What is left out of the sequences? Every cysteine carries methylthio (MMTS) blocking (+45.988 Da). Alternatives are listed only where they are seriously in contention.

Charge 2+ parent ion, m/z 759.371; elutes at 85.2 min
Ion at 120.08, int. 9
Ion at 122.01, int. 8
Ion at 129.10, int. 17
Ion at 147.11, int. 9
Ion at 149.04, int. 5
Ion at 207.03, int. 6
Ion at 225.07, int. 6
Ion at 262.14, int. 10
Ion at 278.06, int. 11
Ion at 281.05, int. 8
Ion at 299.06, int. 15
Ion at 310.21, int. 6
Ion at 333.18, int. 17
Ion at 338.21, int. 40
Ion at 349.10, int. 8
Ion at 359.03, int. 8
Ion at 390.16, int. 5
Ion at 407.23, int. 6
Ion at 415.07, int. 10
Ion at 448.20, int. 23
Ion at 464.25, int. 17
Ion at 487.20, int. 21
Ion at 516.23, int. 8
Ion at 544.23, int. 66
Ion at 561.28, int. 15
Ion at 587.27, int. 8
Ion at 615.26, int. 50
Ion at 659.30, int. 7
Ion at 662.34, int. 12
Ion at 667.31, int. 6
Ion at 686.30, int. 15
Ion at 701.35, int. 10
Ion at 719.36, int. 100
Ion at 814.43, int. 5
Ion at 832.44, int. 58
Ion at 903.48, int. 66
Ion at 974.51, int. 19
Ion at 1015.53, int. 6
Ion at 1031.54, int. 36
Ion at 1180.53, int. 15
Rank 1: [Gln->pyro-Glu]-QLLCGAAIGTIDADK - 99%
Elemental formula: C64H108N16O22S2
Monoisotopic mass: 1516.7266 Da
Bonds covered: 11 of 14
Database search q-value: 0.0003
From protein: Inosine-5'-monophosphate dehydrogenase 3 (IMD3, P50095)
Precursor neutral mass: 1516.727 Da
Residues whose order the peaks leave open: Q1-L3, A13-D14
Fragment matches:
| m/z | ion |
|---|---|
| 147.11 | y1 |
| 333.18 | y3 |
| 448.20 | y4 |
| 561.28 | y5 |
| 662.34 | y6 |
| 719.36 | y7 |
| 832.44 | y8 |
| 903.48 | y9 |
| 974.51 | y10 |
| 1031.54 | y11 |
| 1180.53 | y12 |
| 338.21 | b3 |
| 487.20 | b4 |
| 544.23 | b5 |
| 615.26 | b6 |
| 686.30 | b7 |
| 701.35 | y7-H2O |
| 814.43 | y8-H2O |
| 310.21 | a3 |
| 516.23 | a5 |
| 587.27 | a6 |
| 207.03 | internal-CG |
| 278.06 | internal-CGA |
| 349.10 | internal-CGAA |

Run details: organism=Saccharomyces cerevisiae. Sample conditions: material: extracellular vesicles. Cleavage enzyme: trypsin. Spectra from Q Exactive.